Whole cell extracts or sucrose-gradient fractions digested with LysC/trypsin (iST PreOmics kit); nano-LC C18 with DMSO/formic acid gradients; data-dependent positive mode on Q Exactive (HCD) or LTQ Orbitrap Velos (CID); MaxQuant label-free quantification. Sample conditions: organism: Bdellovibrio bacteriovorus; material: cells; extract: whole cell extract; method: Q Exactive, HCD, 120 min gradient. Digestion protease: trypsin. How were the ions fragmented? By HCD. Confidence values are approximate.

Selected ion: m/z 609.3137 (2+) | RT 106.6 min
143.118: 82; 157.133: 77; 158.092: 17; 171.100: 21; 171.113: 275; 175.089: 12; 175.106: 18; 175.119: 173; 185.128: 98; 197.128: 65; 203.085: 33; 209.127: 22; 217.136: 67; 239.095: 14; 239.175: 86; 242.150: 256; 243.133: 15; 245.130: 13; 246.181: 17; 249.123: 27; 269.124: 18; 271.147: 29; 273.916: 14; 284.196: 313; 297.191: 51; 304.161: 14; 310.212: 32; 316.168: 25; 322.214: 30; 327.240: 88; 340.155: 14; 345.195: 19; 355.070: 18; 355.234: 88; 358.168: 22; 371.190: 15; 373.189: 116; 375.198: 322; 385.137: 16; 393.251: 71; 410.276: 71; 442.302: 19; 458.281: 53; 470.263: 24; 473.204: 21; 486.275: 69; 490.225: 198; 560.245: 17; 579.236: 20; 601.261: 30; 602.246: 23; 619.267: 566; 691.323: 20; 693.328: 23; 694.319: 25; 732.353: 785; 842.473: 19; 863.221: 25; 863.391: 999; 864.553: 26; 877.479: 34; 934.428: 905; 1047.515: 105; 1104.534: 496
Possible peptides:
1) IGLAMIEDAER	0.99
Precursor error: +0.6 ppm | Stretches of unproven order: none
Labelled peaks:
143.118: 82 [a_2]; 157.133: 77 [internal-LA-CO]; 158.092: 17 [y_1-NH3]; 171.100: 21 [?]; 171.113: 275 [b_2]; 175.089: 12 [internal-AM-CO]; 175.106: 18 [?]; 175.119: 173 [y_1]; 185.128: 98 [internal-LA]; 197.128: 65 [?]; 203.085: 33 [internal-AM]; 209.127: 22 [?]; 217.136: 67 [internal-MI-CO]; 239.095: 14 [?]; 239.175: 86 [?]; 242.150: 256 [internal-GLA]; 243.133: 15 [internal-IE]; 245.130: 13 [internal-MI]; 246.181: 17 [?]; 249.123: 27 [?]; 269.124: 18 [?]; 271.147: 29 [?]; 273.916: 14 [?]; 284.196: 313 [b_3]; 297.191: 51 [?]; 304.161: 14 [y_2]; 310.212: 32 [?]; 316.168: 25 [internal-LAM]; 322.214: 30 [?]; 327.240: 88 [a_4]; 340.155: 14 [?]; 345.195: 19 [?]; 355.070: 18 [?]; 355.234: 88 [b_4]; 358.168: 22 [y_3-NH3]; 371.190: 15 [?]; 373.189: 116 [internal-GLAM]; 375.198: 322 [y_3]; 385.137: 16 [?]; 393.251: 71 [?]; 410.276: 71 [?]; 442.302: 19 [?]; 458.281: 53 [a_5]; 470.263: 24 [?]; 473.204: 21 [?]; 486.275: 69 [b_5]; 490.225: 198 [y_4]; 560.245: 17 [?]; 579.236: 20 [?]; 601.261: 30 [y_5-H2O]; 602.246: 23 [y_5-NH3]; 619.267: 566 [y_5]; 691.323: 20 [?]; 693.328: 23 [?]; 694.319: 25 [?]; 732.353: 785 [y_6]; 842.473: 19 [?]; 863.221: 25 [?]; 863.391: 999 [y_7]; 864.553: 26 [?]; 877.479: 34 [?]; 934.428: 905 [y_8]; 1047.515: 105 [y_9]; 1104.534: 496 [y_10]